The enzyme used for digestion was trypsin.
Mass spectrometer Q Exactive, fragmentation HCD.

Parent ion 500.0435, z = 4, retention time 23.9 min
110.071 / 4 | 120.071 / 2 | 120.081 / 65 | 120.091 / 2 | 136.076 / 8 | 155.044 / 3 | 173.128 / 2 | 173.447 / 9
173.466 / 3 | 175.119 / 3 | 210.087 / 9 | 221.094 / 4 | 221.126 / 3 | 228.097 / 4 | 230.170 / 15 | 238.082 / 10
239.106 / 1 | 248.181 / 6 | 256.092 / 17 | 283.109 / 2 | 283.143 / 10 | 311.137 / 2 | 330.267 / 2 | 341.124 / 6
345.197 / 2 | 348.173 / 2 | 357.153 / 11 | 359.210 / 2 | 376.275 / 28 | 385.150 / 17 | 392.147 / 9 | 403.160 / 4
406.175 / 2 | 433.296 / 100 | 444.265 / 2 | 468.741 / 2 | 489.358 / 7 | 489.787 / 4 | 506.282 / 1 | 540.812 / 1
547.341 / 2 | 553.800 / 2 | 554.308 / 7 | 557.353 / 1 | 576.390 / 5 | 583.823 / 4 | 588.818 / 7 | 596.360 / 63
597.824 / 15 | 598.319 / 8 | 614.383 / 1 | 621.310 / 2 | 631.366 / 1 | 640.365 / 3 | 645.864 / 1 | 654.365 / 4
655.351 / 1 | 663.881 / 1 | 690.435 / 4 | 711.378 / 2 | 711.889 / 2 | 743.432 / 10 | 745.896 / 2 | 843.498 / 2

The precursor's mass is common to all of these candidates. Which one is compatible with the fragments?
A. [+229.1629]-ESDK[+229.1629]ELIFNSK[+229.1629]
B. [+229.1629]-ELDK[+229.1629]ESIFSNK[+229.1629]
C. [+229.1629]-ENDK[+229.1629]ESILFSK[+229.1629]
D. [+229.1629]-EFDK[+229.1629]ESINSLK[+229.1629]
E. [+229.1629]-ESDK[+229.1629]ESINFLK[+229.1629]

Candidate D. Ion types: b and y; matched: 2 for A, 2 for B, 2 for C, 11 for D and 3 for E.

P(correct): 99%
What each peak is:
ion	m/z
y1+	376.275
y2+	489.358
y3+	576.390
y4+	690.435
b1+	359.210
b2+	506.282
b3+	621.310
b4++	489.787
b5++	554.308
b6++	597.824
b7++	654.365
b6-H2O++	588.818
b9-H2O++	745.896
F immonium	120.081
cleaved tag	230.170